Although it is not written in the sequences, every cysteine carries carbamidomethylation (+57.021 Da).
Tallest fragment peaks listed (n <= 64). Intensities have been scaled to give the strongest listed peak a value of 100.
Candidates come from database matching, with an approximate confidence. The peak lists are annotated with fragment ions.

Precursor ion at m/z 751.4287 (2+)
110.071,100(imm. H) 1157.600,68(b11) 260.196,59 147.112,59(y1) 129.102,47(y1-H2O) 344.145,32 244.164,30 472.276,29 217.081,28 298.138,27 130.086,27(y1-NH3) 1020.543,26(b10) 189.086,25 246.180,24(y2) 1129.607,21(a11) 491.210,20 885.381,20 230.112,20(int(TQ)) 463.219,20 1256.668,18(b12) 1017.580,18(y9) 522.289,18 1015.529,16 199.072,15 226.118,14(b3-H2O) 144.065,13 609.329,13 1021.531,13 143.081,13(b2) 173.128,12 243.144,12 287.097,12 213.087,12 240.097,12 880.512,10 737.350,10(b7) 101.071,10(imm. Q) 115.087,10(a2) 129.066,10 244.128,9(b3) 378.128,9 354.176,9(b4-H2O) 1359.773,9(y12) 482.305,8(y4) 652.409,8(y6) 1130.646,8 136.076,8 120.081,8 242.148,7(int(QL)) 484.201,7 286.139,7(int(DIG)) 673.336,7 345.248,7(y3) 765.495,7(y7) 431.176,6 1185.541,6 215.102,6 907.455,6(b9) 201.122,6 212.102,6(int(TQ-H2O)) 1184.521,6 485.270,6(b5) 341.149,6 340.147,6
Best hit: AATQLHDIGLHVVK
How sure: high
Close rivals: n/a
Modifications: none
Theoretical neutral mass: 1500.8413 Da
Precursor error: +1.1 ppm
Share of listed intensity explained: 51%
Stretches of unproven order: Q4-L5, H6-D7

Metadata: Protein digestion was performed with trypsin. Instrument = Q Exactive. Processing: isotope clusters collapsed and converted to charge 1; other peaks left as measured.